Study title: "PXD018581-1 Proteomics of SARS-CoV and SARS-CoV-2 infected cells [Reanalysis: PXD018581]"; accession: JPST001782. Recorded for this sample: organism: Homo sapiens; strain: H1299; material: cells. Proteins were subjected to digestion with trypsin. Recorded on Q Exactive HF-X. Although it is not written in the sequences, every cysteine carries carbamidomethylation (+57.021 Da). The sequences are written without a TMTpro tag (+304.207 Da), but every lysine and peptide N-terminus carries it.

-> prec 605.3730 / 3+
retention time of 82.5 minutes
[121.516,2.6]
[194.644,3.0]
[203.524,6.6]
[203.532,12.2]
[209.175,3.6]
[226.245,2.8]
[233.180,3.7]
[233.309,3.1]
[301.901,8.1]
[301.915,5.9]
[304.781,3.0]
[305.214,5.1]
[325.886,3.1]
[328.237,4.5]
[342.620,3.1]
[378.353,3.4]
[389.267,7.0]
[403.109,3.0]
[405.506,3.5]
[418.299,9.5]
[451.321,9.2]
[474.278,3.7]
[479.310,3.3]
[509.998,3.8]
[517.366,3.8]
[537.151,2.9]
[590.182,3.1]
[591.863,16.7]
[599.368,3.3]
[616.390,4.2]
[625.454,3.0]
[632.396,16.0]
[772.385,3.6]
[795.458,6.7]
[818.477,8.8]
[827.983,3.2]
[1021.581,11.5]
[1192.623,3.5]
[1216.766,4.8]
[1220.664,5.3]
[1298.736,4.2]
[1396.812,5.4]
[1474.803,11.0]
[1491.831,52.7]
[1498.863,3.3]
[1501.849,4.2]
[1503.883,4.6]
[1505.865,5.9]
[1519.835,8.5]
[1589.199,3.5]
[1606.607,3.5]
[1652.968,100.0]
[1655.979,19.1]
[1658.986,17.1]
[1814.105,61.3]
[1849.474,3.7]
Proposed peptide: LVDYLEGIRK
Confidence: 90%
Other candidates: n/a
Mods: only the fixed ones | Chemical formula: C71[13C]14H142N16[15N]4O22 | Calculated monoisotopic mass: 1813.0959 Da | Precursor error: +0.7 ppm
Annotated peaks:
mz,ion
451.321,y1
389.267,y4²⁺
591.863,y7²⁺
1396.812,y9
418.299,b1
517.366,b2
632.396,b3
795.458,b4
599.368,p-H2O³⁺
1814.105,p
305.214,whole tag